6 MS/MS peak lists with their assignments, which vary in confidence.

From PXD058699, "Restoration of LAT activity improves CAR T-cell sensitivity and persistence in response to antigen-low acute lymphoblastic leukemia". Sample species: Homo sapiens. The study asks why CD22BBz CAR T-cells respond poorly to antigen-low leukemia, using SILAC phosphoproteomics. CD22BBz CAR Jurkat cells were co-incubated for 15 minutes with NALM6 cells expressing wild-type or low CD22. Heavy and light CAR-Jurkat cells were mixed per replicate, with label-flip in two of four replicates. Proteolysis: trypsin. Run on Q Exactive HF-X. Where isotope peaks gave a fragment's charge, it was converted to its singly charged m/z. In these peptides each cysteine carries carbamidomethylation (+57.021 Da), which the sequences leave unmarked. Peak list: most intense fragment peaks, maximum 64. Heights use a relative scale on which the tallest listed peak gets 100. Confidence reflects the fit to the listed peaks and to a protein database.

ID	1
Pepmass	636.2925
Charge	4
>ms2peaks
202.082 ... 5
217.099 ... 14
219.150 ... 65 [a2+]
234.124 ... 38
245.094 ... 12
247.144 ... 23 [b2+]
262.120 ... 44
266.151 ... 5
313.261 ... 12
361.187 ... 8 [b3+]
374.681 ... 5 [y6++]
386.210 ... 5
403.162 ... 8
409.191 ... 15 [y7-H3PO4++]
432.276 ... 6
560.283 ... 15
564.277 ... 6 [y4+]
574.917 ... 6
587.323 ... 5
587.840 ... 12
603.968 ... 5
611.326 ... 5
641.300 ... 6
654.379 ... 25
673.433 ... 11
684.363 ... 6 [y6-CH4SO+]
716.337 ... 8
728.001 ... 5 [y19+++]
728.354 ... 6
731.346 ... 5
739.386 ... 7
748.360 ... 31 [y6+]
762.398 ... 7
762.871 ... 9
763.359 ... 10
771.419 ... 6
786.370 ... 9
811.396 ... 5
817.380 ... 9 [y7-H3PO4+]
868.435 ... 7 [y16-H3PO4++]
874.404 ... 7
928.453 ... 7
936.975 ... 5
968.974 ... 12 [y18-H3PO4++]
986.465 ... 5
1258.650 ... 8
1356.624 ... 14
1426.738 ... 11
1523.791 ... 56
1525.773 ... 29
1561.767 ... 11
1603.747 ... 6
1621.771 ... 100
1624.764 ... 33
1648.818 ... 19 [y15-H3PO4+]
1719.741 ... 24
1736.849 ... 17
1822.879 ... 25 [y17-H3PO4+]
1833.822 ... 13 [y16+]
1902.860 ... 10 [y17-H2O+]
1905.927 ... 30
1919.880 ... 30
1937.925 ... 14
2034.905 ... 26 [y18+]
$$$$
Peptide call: VFNFNSSSTSHSSLK[Label:2H(4)]S[Phospho]PSHM[Oxidation]EK[Label:2H(4)] 80%; other 20%
Measured neutral mass: 2541.141 Da

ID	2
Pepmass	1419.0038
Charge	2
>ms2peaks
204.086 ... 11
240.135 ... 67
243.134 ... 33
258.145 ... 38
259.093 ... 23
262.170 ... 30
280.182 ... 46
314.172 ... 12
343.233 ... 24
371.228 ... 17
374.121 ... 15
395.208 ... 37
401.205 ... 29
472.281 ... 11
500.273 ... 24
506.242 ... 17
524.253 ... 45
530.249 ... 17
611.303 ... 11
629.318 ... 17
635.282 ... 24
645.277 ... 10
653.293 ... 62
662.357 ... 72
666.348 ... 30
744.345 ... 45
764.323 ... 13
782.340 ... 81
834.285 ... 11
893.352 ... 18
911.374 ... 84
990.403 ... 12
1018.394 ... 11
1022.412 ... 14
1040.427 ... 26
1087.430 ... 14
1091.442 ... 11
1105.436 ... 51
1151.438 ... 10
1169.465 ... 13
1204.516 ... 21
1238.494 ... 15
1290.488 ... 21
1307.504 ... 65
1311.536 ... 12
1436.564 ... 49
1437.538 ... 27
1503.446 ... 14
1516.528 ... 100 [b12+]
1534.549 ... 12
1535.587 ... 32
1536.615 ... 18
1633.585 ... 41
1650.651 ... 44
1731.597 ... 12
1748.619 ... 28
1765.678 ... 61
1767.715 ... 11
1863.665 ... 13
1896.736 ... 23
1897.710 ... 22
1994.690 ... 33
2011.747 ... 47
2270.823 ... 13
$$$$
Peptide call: CHM[Oxidation]GY[Phospho]QGPLCTDCMDGY[Phospho]FSSLR[Label:13C(6)] 15%; CHM[Oxidation]GY[Phospho]QGPLCTDCMDGYFSS[Phospho]LR[Label:13C(6)] 10%; CHM[Oxidation]GY[Phospho]QGPLCTDCMDGYFS[Phospho]SLR[Label:13C(6)] 5%; other 70%
Measured neutral mass: 2835.993 Da

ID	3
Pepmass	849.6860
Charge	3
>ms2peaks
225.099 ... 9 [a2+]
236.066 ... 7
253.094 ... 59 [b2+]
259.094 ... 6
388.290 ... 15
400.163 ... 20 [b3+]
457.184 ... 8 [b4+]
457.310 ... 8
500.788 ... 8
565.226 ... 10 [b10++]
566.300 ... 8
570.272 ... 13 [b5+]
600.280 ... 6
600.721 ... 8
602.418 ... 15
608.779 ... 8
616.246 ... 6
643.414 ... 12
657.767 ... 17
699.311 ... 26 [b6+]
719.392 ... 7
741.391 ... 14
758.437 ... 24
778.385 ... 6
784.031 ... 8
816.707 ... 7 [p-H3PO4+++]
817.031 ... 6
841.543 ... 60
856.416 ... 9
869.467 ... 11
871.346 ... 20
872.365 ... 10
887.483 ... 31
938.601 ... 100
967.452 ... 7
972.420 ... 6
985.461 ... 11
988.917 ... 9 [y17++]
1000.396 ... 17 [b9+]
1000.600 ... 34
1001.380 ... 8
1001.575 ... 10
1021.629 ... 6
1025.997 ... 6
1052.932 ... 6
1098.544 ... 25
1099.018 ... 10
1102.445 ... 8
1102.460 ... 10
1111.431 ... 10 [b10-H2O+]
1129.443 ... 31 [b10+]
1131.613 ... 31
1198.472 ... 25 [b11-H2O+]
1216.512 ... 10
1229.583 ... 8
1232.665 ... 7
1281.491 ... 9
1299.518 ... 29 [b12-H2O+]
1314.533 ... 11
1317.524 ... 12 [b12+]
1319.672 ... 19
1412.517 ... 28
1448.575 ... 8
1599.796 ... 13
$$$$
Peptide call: DHFGLEGDEESTM[Oxidation]LEDSVS[Phospho]PKK as its M+1 isotope 50%; DHFGLEGDEESTM[Oxidation]LEDS[Phospho]VSPKK as its M+1 isotope 30%; other 20%
Measured neutral mass: 2546.036 Da (M+1 peak)

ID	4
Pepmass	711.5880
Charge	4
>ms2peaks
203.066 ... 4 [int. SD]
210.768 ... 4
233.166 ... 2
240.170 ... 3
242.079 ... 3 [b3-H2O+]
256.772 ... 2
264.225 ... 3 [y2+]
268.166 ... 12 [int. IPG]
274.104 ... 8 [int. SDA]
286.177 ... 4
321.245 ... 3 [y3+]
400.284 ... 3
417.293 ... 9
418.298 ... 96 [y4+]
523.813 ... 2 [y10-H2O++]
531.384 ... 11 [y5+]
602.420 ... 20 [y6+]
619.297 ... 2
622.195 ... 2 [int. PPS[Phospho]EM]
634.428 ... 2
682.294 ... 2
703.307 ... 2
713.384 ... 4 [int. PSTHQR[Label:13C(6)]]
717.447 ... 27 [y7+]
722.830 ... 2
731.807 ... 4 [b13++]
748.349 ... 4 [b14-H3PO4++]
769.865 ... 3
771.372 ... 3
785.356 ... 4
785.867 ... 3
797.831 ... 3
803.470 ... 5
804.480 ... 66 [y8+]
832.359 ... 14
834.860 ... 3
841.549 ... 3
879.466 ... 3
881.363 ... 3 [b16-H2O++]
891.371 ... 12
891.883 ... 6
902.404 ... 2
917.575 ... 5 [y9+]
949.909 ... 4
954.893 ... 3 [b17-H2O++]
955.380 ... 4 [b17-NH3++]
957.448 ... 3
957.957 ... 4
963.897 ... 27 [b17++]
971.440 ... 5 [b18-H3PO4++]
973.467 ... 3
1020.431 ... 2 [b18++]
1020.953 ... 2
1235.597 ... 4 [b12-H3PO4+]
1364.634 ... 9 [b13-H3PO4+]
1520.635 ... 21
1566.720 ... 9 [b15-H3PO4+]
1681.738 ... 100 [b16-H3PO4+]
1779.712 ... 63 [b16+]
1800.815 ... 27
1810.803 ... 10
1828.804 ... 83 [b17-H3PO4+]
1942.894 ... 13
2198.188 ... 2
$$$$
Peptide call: GSDPSTHQR[Label:13C(6)]PPS[Phospho]EMADFLSDAIPGLK[Label:2H(4)] 30%; GS[Phospho]DPSTHQR[Label:13C(6)]PPSEMADFLSDAIPGLK[Label:2H(4)] 30%; GSDPS[Phospho]THQR[Label:13C(6)]PPSEMADFLSDAIPGLK[Label:2H(4)] 25%; GSDPST[Phospho]HQR[Label:13C(6)]PPSEMADFLSDAIPGLK[Label:2H(4)] 15%
Measured neutral mass: 2842.323 Da

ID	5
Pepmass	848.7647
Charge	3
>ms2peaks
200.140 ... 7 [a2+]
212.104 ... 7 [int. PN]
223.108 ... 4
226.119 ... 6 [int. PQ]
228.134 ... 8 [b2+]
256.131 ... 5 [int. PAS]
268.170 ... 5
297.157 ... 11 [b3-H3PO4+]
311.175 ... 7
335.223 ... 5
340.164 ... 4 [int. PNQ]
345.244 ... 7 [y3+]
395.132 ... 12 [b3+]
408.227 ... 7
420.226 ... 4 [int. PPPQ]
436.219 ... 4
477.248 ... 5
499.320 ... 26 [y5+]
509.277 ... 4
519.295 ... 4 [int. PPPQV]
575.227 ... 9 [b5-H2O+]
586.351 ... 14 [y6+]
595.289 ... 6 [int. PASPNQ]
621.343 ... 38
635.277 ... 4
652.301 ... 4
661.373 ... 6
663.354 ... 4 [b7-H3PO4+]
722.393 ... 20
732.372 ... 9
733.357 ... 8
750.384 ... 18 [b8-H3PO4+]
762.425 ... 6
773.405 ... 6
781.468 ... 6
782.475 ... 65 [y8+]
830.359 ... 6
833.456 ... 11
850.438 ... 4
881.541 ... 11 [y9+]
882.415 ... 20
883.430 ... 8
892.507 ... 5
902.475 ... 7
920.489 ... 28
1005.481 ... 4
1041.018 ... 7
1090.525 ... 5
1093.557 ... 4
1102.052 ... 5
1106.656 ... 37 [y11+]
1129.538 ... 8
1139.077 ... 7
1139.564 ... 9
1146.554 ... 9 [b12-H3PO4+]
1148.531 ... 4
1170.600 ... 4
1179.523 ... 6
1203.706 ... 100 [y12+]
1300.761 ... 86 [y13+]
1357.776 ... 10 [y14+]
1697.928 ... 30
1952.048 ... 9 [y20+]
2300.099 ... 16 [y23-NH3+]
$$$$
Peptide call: NLS[Phospho]PTPASPNQGPPPQVPVSPGPPK[Label:2H(4)] 98%
Monoisotopic mass: 2543.2723 Da
Share of listed intensity explained: 60%
Backbone bonds with an ion: 12 of 24
Measured neutral mass: 2543.272 Da

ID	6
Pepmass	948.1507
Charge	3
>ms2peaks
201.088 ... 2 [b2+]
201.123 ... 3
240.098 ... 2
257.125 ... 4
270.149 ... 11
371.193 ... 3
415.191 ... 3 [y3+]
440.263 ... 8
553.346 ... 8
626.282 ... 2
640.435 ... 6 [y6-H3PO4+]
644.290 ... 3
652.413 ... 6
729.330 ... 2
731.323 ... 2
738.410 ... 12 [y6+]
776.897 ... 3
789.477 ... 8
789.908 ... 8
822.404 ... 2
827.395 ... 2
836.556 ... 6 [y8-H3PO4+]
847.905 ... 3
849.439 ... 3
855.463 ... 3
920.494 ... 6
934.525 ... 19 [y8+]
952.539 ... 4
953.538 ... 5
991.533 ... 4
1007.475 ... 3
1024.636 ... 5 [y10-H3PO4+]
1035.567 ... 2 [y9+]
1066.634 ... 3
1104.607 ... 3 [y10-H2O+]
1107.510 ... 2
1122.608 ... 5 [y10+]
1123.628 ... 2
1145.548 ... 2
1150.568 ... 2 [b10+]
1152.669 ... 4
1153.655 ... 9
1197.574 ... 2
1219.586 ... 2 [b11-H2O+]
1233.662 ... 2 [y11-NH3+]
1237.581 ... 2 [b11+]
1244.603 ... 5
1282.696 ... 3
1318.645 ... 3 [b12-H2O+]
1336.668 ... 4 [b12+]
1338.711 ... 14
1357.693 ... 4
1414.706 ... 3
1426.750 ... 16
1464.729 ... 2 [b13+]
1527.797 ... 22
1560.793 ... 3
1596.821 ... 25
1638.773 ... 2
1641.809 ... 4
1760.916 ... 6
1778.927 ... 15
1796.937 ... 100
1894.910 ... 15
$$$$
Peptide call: AEMDLK[Label:2H(4)]ELSESVQQQSTPVPLIS[Phospho]PK[Label:2H(4)] 90%
Monoisotopic mass: 2841.4323 Da
Share of listed intensity explained: 18%
Backbone bonds with an ion: 10 of 24
Measured neutral mass: 2841.430 Da